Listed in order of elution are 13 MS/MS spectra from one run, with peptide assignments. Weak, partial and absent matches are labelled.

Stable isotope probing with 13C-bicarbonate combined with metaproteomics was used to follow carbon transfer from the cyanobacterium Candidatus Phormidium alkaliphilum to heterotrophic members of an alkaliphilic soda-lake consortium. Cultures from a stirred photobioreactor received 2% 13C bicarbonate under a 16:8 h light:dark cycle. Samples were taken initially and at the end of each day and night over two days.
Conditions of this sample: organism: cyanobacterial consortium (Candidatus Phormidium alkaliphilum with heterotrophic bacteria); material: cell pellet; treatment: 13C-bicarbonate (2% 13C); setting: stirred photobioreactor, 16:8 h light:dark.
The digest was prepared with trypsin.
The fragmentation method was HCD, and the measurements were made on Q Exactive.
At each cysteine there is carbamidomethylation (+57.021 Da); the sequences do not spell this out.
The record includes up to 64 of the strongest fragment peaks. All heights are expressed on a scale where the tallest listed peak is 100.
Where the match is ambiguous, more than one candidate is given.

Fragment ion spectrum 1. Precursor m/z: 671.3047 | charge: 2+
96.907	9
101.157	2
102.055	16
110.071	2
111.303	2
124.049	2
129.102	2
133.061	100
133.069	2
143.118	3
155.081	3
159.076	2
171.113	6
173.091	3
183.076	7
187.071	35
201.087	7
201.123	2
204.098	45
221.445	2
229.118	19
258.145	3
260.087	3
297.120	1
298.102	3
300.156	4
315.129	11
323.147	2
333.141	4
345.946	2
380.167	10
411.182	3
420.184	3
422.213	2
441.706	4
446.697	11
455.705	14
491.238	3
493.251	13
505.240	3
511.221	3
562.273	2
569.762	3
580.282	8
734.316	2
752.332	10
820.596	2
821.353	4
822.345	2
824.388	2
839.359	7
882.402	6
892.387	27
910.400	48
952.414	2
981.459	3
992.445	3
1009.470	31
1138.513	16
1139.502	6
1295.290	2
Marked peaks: imm(E) = 102.055, imm(H) = 110.071, y(1) = 133.061, int GL-CO = 143.118, int SA = 159.076, int GL = 171.113, int EA-CO = 173.091, int EA-H2O = 183.076, y(2)-NH3 = 187.071, int EA = 201.087, int LS = 201.123, y(2) = 204.098, int VE = 229.118, int GLS = 258.145, int SGD = 260.087, int AVE = 300.156, y(3)-H2O = 315.129, b(3) = 323.147, y(3) = 333.141, b(4) = 380.167, b(9)-H2O 2+ = 411.182, b(9) 2+ = 420.184, int NHGL = 422.213, b(10)-H2O 2+ = 446.697, b(10) 2+ = 455.705, b(5) = 493.251, b(11) 2+ = 505.240, b(6)-H2O = 562.273, b(12) 2+ = 569.762, b(6) = 580.282, b(8)-H2O = 734.316, b(8) = 752.332, b(9)-H2O = 821.353, b(9)-NH3 = 822.345, b(9) = 839.359, a(10) = 882.402, b(10)-H2O = 892.387, b(10) = 910.400, b(11)-NH3 = 992.445, b(11) = 1009.470, b(12) = 1138.513, y(12)-NH3 = 1139.502
Putative peptide: ANHGLSGDSAVEAN, 99%
Chemical formula: C53H84N18O23
Cleavages seen: 10 of 13

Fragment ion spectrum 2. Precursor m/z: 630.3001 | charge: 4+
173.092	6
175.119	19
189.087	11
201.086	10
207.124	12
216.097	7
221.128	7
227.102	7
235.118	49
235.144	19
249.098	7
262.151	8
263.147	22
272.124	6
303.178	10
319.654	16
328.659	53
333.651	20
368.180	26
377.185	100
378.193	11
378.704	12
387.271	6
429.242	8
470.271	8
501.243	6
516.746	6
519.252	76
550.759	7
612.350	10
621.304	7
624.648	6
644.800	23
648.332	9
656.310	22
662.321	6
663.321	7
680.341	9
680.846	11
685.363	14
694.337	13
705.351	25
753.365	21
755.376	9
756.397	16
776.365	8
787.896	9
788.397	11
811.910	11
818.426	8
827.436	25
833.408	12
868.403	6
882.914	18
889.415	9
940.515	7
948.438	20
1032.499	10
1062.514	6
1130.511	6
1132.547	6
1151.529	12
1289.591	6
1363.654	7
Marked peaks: y(1) = 175.119, b(2) = 189.087, int PH-CO = 207.124, int NT = 216.097, int PH = 235.118, b(3)-H2O = 272.124, y(3) = 303.178, y(6)-H2O 2+ = 319.654, y(6) 2+ = 328.659, y(7)-H2O 2+ = 368.180, y(7) 2+ = 377.185, y(5)-H2O = 501.243, y(5) = 519.252, b(11) 2+ = 644.800, y(6) = 656.310, b(12) 2+ = 694.337, y(7) = 753.365, b(15) 2+ = 882.914, b(10) = 1151.529
Putative peptide: TSTFNTDRIDHVYVDPHSEGAR picked at isotope +1, 90%
Chemical formula: C107H161N33O38
Cleavages seen: 9 of 21

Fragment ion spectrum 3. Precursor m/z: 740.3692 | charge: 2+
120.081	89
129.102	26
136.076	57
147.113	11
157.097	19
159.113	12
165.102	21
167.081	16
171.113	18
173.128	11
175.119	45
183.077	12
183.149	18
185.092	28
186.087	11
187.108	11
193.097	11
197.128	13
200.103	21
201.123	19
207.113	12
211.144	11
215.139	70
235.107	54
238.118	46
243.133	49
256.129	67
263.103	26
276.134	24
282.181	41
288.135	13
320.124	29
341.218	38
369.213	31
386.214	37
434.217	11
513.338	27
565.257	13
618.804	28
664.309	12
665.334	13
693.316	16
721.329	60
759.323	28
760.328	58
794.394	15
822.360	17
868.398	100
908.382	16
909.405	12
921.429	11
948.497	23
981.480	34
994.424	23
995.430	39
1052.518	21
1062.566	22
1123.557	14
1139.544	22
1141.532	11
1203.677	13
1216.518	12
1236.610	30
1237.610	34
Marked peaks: imm(F) = 120.081, y(1) = 175.119, a(2) = 215.139, int PSA-H2O = 238.118, b(2) = 243.133, int PSA = 256.129, int PSAI = 369.213, y(11) 2+ = 618.804, y(5) = 664.309, y(6) = 721.329, y(7) = 868.398, y(8) = 981.480, y(9) = 1052.518, y(10) = 1139.544, y(11) = 1236.610, y(11) isotope = 1237.610
Putative peptide: LEPSAIFGTQMER picked at isotope +1, 99%
Chemical formula: C64H103N17O21S
Cleavages seen: 8 of 12

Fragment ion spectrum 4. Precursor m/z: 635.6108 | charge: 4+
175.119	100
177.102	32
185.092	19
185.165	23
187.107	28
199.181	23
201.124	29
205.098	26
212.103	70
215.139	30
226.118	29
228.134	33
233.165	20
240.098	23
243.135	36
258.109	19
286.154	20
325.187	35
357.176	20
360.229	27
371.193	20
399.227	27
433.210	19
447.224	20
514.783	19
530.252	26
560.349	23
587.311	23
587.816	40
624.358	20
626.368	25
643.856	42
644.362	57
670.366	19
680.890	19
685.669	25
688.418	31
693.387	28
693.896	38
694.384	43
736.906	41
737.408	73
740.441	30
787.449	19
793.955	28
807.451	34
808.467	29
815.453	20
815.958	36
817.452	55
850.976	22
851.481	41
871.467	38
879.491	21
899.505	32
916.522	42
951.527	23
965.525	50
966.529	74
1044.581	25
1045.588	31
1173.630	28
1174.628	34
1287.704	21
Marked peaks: y(1) = 175.119, b(3)-NH3 = 325.187, int EQV = 357.176, int LEQ = 371.193, int PTLS = 399.227, y(5) = 560.349, y(10) 2+ = 587.311, y(10) 2+ isotope = 587.816, y(11) 2+ = 643.856, y(11) 2+ isotope = 644.362, y(6) = 688.418, y(12) 2+ = 693.387, y(13) 2+ = 736.906, y(13) 2+ isotope = 737.408, b(7) = 740.441, y(7) = 817.452, b(16)-H2O 2+ = 851.481, y(8)-NH3 = 899.505, y(8) = 916.522, b(9) = 951.527, y(9) = 1044.581, y(9) isotope = 1045.588, y(10) = 1173.630, y(10) isotope = 1174.628
Putative peptide: VNKPTLSPNLSVLEQVEQSGLKR picked at isotope +3, 98%
Chemical formula: C110H190N32O36
Cleavages seen: 12 of 22

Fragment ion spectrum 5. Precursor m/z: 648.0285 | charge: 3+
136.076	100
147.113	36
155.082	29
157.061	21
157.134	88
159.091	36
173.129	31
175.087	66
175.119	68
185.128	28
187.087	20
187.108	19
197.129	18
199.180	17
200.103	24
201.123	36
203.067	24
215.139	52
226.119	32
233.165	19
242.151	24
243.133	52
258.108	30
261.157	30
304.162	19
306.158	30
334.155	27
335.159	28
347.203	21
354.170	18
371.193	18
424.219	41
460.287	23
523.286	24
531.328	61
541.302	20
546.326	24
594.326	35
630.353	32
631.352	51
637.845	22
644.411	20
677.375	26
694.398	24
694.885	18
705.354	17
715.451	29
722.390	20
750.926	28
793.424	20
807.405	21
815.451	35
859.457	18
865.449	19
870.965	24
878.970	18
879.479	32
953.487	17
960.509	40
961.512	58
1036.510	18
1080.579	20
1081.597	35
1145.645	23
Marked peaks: a(2) = 157.134, y(1) = 175.119, b(2) = 185.128, y(3) = 347.203, int LQE = 371.193, b(4)-H2O = 424.219, y(4) = 460.287, y(5) = 531.328, y(6) = 644.411, y(7) = 715.451, y(16) 2+ = 878.970, y(16) 2+ isotope = 879.479
Putative peptide: ALQELLEADDKAIALATR picked at isotope +1, 90%
Chemical formula: C84H145N23O29
Cleavages seen: 7 of 17

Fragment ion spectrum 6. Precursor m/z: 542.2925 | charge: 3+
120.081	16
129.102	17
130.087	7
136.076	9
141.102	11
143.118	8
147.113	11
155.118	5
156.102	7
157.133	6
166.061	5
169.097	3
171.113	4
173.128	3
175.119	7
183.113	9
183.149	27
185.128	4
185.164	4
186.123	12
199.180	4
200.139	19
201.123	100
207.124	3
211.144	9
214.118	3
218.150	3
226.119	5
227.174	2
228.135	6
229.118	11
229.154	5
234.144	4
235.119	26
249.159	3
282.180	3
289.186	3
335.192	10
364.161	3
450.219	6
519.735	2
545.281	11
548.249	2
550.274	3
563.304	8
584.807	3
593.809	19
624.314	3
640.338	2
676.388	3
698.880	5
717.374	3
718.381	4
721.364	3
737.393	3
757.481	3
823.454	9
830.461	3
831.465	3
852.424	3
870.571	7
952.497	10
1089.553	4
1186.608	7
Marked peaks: imm(F) = 120.081, y(1)-H2O = 129.102, y(1)-NH3 = 130.087, y(1) = 147.113, int IP-CO = 183.149, int IL-CO = 199.180, a(2) = 201.123, int PH-CO = 207.124, int IP = 211.144, int IL = 227.174, b(2) = 229.118, y(2) = 234.144, int PH = 235.119, y(3) = 335.192, int PHE = 364.161, y(4) = 450.219, y(9) 2+ = 545.281, y(5) = 563.304, y(10)-H2O 2+ = 584.807, y(10) 2+ = 593.809, int PHEFI = 624.314, y(6) = 676.388, y(12) 2+ = 698.880, int PLPHEF = 721.364, int PHEFIL = 737.393, y(7) = 823.454, y(8) = 952.497, y(9) = 1089.553, y(10) = 1186.608
Putative peptide: DIPLPHEFILDTSK, 99%
Chemical formula: C75H117N17O23
Cleavages seen: 11 of 13

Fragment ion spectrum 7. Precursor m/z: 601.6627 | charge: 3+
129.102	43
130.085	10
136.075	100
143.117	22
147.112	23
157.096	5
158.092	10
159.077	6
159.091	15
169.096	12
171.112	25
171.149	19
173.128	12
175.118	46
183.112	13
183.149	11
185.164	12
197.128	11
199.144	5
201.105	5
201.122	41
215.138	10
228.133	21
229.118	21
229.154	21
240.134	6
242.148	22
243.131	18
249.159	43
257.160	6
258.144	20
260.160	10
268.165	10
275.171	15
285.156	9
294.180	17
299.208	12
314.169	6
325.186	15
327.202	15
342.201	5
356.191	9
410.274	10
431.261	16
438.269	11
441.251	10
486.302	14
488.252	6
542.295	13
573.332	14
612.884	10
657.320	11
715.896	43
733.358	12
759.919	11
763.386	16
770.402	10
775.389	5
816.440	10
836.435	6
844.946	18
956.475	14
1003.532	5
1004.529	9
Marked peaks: a(2) = 143.117, y(1)-NH3 = 158.092, b(2) = 171.112, y(1) = 175.118, a(3) = 257.160, b(3) = 285.156, y(12) 2+ = 715.896, y(6)-NH3 = 775.389, y(14) 2+ = 816.440, y(15)-NH3 2+ = 836.435, y(15) 2+ = 844.946
Putative peptide: LGNSPMVLVVEAFNRR picked at isotope +1, 80%

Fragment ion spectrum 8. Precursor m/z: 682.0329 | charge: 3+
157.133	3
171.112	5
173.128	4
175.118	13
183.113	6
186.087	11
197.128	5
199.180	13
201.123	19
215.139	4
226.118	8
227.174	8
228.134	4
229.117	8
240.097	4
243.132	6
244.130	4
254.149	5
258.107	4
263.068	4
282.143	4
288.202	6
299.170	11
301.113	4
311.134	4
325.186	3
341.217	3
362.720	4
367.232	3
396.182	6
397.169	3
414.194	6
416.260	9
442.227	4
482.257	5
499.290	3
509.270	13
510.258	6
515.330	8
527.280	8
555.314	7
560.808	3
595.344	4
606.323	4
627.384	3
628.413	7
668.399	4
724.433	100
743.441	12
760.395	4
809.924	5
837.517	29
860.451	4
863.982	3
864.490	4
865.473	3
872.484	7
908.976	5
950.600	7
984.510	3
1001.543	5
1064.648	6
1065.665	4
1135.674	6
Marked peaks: y(1) = 175.118, a(2) = 199.180, b(2) = 227.174, y(2) = 288.202, int LVQ = 341.217, y(3) = 416.260, int LEQA = 442.227, y(4) = 515.330, b(5) = 555.314, y(5) = 628.413, b(6) = 668.399, y(6) = 743.441, y(7) = 872.484
Putative peptide: ILEQAIIDM(ox)QEDLVQLR picked at isotope +1, 98%
Chemical formula: C88H151N23O30S
Cleavages seen: 10 of 16

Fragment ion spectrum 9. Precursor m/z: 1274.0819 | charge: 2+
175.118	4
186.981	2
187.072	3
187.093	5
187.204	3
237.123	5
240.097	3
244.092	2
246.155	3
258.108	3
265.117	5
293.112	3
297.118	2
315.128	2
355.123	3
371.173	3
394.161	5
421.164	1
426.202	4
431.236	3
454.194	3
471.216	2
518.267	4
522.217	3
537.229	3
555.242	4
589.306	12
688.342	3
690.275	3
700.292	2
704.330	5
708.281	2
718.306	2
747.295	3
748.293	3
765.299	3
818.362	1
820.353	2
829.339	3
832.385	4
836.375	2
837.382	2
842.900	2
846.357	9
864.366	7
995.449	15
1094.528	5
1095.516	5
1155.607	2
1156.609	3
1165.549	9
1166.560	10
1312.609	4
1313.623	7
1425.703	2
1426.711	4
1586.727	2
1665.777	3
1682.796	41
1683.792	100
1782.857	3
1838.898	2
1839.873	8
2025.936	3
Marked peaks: nothing assigned
Putative peptide: no peptide assigned

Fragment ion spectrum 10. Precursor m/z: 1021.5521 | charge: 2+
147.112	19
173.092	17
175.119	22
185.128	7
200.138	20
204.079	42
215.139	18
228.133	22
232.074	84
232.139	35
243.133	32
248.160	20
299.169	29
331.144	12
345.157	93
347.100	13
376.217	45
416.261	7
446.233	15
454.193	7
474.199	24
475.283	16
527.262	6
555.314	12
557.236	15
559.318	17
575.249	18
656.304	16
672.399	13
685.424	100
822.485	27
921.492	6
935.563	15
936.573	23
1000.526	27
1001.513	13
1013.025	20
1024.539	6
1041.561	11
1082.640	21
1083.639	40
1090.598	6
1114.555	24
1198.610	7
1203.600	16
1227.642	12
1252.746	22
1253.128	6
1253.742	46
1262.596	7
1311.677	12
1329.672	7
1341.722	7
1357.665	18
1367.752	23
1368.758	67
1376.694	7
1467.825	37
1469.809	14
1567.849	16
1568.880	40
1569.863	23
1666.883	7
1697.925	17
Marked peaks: y(1) = 147.112, int AT = 173.092, int AL = 185.128, a(2) = 204.079, int LE-CO = 215.139, int VGA = 228.133, b(2) = 232.074, int LE = 243.133, y(2) = 248.160, b(3) = 345.157, y(4) = 376.217, b(4) = 474.199, y(5) = 475.283, b(5)-H2O = 557.236, b(5) = 575.249, b(6)-H2O = 656.304, y(7) = 685.424, y(8) = 822.485, y(9) = 935.563, y(9) isotope = 936.573, y(10) = 1082.640, y(10) isotope = 1083.639, y(12) = 1252.746, y(12) isotope = 1253.742, y(13) = 1367.752, y(13) isotope = 1368.758
Putative peptide: CALETVDGLFLHPLVGATK picked at isotope +1, 90%
Chemical formula: C92H149N23O27S
Cleavages seen: 14 of 18

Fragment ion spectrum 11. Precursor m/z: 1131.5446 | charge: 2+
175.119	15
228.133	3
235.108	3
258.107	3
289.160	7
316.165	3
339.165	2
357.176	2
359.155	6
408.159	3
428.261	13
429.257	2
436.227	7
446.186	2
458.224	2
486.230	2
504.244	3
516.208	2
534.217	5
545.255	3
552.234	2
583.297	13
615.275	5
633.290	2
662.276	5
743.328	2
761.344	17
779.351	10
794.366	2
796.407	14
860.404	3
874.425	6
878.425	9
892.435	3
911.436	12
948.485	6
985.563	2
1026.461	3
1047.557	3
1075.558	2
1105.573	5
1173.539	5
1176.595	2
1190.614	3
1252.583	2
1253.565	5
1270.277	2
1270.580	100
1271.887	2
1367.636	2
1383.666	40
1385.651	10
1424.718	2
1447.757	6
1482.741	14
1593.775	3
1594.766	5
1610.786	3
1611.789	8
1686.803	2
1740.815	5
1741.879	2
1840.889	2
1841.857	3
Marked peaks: y(1) = 175.119, int QV = 228.133, int SF = 235.108, int EQ = 258.107, y(2) = 289.160, b(3)-H2O = 316.165, int EQV-H2O = 339.165, int EQV = 357.176, int TEQ = 359.155, y(3) = 436.227, int STEQ = 446.186, int TEQV = 458.224, b(5)-H2O = 504.244, y(4) = 583.297, b(6)-H2O = 633.290, b(7)-H2O = 761.344, b(7) = 779.351, y(6) = 796.407, b(8)-H2O = 860.404, b(8) = 878.425, y(7) = 911.436, y(8) = 1026.461, y(9) = 1173.539, y(10)-H2O = 1252.583, y(10)-NH3 = 1253.565, y(10) = 1270.580, y(11) = 1383.666, y(12) = 1482.741, y(13)-NH3 = 1593.775, y(13)-NH3 isotope = 1594.766, y(13) = 1610.786, y(13) isotope = 1611.789, y(15) = 1840.889
Putative peptide: VSFSTEQVLPFDDNVFFNR picked at isotope +1, 99%
Chemical formula: C104H149N25O32
Cleavages seen: 13 of 18

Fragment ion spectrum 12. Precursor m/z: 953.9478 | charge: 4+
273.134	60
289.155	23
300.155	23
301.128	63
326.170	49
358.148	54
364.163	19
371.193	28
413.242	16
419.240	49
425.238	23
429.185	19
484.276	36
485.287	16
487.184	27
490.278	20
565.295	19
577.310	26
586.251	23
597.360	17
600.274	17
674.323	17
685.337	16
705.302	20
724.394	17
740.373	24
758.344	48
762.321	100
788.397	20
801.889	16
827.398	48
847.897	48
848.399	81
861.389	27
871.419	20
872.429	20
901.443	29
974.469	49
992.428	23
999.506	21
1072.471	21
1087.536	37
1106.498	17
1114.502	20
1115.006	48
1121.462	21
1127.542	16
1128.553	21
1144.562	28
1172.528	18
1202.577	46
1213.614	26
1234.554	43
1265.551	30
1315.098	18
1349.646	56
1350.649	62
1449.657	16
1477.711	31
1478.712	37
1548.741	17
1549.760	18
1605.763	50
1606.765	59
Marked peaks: b(4) = 371.193, b(5) = 484.276, b(6) = 597.360, y(14) 2+ = 847.897, y(14) 2+ isotope = 848.399, y(19) 2+ = 1114.502, y(19) 2+ isotope = 1115.006
Putative peptide: ALADLLPEMEVVADDPFSSDPHNPELMSDEVRDR picked at isotope +3, 55%

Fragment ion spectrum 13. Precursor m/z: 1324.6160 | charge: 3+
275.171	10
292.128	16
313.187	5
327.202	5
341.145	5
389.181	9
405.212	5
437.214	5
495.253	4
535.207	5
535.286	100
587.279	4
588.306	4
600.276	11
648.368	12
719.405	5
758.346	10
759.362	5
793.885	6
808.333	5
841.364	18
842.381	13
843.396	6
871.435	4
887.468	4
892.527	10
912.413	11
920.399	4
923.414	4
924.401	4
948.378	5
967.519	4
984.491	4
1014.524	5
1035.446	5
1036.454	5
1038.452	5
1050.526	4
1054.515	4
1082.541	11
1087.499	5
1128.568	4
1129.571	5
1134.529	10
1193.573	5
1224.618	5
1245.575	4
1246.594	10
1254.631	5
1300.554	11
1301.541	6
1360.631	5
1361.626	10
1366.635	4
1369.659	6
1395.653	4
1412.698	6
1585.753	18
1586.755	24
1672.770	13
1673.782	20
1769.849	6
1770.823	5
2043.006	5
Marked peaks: y(2) = 275.171, b(2) = 292.128, int QVV = 327.202, int PQD = 341.145, int PYQ = 389.181, b(3) = 405.212, y(4) = 535.286, y(5) = 648.368, y(6) = 719.405, b(7) = 808.333, y(8) = 967.519, b(9) = 1035.446, b(9) isotope = 1036.454, y(9) = 1082.541, b(10) = 1134.529, y(11) = 1360.631, y(11) isotope = 1361.626, y(13) = 1585.753, y(13) isotope = 1586.755, y(14) = 1672.770, y(14) isotope = 1673.782
Putative peptide: YQIDCGAQVVQMFDSWAGQLSPQDYDTFALPYQK picked at isotope +2, 85%
Chemical formula: C179H257N43O56S2
Cleavages seen: 14 of 33